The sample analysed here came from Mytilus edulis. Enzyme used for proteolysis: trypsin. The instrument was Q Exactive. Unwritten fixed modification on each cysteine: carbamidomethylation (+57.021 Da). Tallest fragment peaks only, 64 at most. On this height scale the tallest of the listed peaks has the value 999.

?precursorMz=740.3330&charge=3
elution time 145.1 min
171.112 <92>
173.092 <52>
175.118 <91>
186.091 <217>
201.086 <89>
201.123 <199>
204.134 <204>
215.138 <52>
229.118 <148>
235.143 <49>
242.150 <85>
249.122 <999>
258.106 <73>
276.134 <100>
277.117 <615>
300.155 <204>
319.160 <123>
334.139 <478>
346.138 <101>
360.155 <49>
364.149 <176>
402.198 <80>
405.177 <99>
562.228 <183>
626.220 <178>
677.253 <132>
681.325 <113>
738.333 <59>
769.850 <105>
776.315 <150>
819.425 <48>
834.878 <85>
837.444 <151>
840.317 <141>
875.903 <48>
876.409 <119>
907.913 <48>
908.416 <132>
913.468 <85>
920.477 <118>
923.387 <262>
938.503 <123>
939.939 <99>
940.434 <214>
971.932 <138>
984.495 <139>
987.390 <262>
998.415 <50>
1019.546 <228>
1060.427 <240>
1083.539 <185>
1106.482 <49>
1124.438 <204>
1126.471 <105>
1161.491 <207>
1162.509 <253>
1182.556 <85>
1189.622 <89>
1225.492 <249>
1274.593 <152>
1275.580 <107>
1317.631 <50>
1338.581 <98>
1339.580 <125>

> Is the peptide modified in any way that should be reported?
Yes, the peptide is modified: oxidation on M16.

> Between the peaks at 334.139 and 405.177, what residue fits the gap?
The gap comes to 71.038. The residue that fits is alanine (A), residue mass 71.037.

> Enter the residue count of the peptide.
19 residues in total.

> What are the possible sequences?
FEGAFESLLTHFVDCM(+15.99)DGK
Certainty: 99%

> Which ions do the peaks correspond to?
{"y2": 204.13, "y3": 319.16, "y5": 626.22, "y7": 840.32, "y8": 987.39, "y9": 1124.44, "y10": 1225.49, "y11": 1338.58, "y13++": 769.85, "y15++": 907.91, "y17++": 971.93, "b2": 277.12, "b3": 334.14, "b4": 405.18, "y4-CH4SO": 402.20, "y5-CH4SO": 562.23, "y6-CH4SO": 677.25, "y8-CH4SO": 923.39, "y10-CH4SO": 1161.49, "y15-CH4SO++": 875.90, "y17-CH4SO++": 939.94, "b12-H2O++": 681.33, "a2": 249.12, "int SL": 201.12, "int LT": 215.14, "int EGA": 258.11, "int GAF": 276.13, "int FES-H2O": 346.14, "int FES": 364.15, "y17-CH4SO++ 13C": 940.43, "y11 13C": 1339.58}

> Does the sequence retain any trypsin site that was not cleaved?
None were missed.